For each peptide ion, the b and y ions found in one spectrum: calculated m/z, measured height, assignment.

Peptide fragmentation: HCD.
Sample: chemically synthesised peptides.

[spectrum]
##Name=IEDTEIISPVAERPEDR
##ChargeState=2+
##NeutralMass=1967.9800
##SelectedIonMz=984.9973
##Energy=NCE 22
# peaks
806.420 : 999 (y14 2+)
863.934 : 439 (y15 2+)
175.119 : 402 (y1)
1794.876 : 340 (b16)
290.146 : 191 (y2)
691.375 : 136 (y12 2+)
672.342 : 113 (y5)
1679.849 : 105 (b15)
516.241 : 84 (y4)
1297.652 : 67 (b12)
1453.753 : 62 (b13)
814.419 : 58 (b7)
578.291 : 43 (y10 2+)
1155.575 : 42 (y10)

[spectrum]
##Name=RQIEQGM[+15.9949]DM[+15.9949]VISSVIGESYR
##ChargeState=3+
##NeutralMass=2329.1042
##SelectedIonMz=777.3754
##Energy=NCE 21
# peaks
611.278 : 999 (y5)
724.362 : 777 (y6)
997.495 : 607 (y9)
610.774 : 558 (b10 2+)
667.316 : 540 (b11 2+)
561.239 : 371 (b9 2+)
710.832 : 274 (b12 2+)
1110.579 : 253 (y10)
910.463 : 165 (y8)
860.424 : 159 (b15 2+)
823.431 : 138 (y7)
803.882 : 124 (b14 2+)
1220.540 : 119 (b10)
425.214 : 118 (y3)
554.257 : 99 (y4)
754.348 : 89 (b13 2+)
487.722 : 81 (b8 2+)
1121.471 : 74 (b9)
398.251 : 72 (b3)
655.352 : 67 (b5)
527.294 : 52 (b4)
953.456 : 45 (b17 2+)
859.409 : 44 (b7)
1209.647 : 43 (y11)
499.251 : 41 (y9 2+)
555.793 : 38 (y10 2+)

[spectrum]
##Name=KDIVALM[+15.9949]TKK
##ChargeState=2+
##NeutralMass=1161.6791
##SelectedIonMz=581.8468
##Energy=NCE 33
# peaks
147.113 : 999 (y1)
1034.591 : 791 (y9)
806.480 : 706 (y7)
707.412 : 624 (y6)
919.565 : 597 (y8)
244.129 : 597 (b2)
357.213 : 430 (b3)
523.291 : 254 (y4)
636.375 : 252 (y5)
275.208 : 245 (y2)

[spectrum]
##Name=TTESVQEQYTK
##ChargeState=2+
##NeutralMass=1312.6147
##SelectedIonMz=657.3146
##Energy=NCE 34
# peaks
982.484 : 999 (y8)
203.103 : 913 (b2)
796.384 : 871 (y6)
1111.527 : 766 (y9)
668.325 : 548 (y5)
411.224 : 429 (y3)
895.452 : 385 (y7)
539.282 : 357 (y4)
248.160 : 321 (y2)
147.113 : 274 (y1)
332.145 : 92 (b3)
419.177 : 88 (b4)
1212.574 : 60 (y10)
448.230 : 49 (y7 2+)

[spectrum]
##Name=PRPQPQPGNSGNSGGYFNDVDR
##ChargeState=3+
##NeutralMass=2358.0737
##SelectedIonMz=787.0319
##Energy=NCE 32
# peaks
704.384 : 999 (b6)
765.353 : 502 (y6)
1042.459 : 501 (y9)
254.161 : 484 (b2)
479.272 : 458 (b4)
1129.491 : 323 (y10)
985.437 : 301 (y8)
618.284 : 293 (y5)
175.119 : 274 (y1)
389.214 : 266 (y3)
828.356 : 215 (y16 2+)
928.416 : 197 (y7)
928.427 : 197 (b18 2+)
972.501 : 148 (b9)
1300.555 : 131 (y12)
352.696 : 121 (b6 2+)
504.241 : 121 (y4)
1243.534 : 113 (y11)
1116.554 : 103 (b11)
858.458 : 98 (b8)
1387.587 : 94 (y13)
290.146 : 87 (y2)
1655.704 : 76 (y16)
1230.597 : 57 (b12)
530.270 : 54 (b10 2+)
195.111 : 51 (y3 2+)
486.754 : 44 (b9 2+)
615.802 : 43 (b12 2+)
1558.652 : 41 (y15)
288.666 : 41 (b5 2+)
576.325 : 40 (b5)
716.340 : 38 (b15 2+)
1059.533 : 38 (b10)
687.829 : 37 (b14 2+)
940.912 : 36 (y18 2+)
558.781 : 35 (b11 2+)
1131.518 : 30 (y21 2+)
1053.467 : 28 (y20 2+)
1431.672 : 26 (b15)
240.140 : 26 (b4 2+)
1501.630 : 24 (y14)
401.222 : 19 (b7 2+)
429.733 : 18 (b8 2+)
1374.651 : 18 (b14)
779.829 : 17 (y15 2+)
351.214 : 17 (b3)

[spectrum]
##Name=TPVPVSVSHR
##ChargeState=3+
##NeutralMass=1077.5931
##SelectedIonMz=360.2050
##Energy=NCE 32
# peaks
585.310 : 999 (y5)
399.210 : 554 (y3)
391.219 : 378 (y7 2+)
684.379 : 340 (y6)
175.119 : 317 (y1)
781.432 : 272 (y7)
312.178 : 172 (y2)
199.108 : 159 (b2)
498.278 : 156 (y4)
298.176 : 135 (b3)
395.229 : 60 (b4)
200.109 : 58 (y3 2+)
156.593 : 47 (y2 2+)
494.297 : 39 (b5)
342.693 : 30 (y6 2+)
293.159 : 29 (y5 2+)
581.329 : 21 (b6)
440.754 : 19 (y8 2+)
249.643 : 11 (y4 2+)
880.500 : 7 (y8)